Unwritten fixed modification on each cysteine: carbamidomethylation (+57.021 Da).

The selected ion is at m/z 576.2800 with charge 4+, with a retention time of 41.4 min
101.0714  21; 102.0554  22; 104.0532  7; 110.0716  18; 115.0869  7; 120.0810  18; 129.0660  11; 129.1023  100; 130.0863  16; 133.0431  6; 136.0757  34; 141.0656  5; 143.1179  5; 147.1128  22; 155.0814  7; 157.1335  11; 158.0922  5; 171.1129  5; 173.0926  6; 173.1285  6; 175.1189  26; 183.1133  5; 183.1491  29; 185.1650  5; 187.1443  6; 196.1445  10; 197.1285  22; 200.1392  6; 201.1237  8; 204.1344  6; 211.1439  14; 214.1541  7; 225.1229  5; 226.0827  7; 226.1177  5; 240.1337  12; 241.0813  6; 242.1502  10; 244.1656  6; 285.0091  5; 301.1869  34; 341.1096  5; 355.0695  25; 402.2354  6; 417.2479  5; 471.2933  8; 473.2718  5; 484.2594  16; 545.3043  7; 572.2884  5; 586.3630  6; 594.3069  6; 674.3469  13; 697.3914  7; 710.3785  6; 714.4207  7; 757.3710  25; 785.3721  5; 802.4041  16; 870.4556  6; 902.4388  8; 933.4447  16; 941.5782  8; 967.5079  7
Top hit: QLQEREAGAEEKMQEQLER
Assignment confidence: 90%
Modified residues: none
Molecular formula: C93H156N30O36S
Precursor error: -4.8 ppm
Cleavages seen: 8 of 18
From protein: Mitotic spindle assembly checkpoint protein MAD1 (MAD1L1, Q9Y6D9)
Species: Homo sapiens
Precursor neutral mass: 2301.091 Da
Fragment ions:
  101.0714 a1
  102.0554 immonium E
  104.0532 immonium M
  158.0922 y1-NH3
  175.1189 y1
  214.1541 a2
  225.1229 b2-NH3
  242.1502 b2
  417.2479 y3
  545.3043 y4
  674.3469 y5
  785.3721 y6-NH3
  802.4041 y6
  902.4388 y15++
  933.4447 y7

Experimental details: This sample is of Homo sapiens origin. Primary PBMCs stimulated and dexamethasone-treated; nuclear proteins extracted and fractionated into four fractions; shotgun LC-MS/MS on a Q Exactive. For digestion, trypsin was used. Fragmentation by HCD.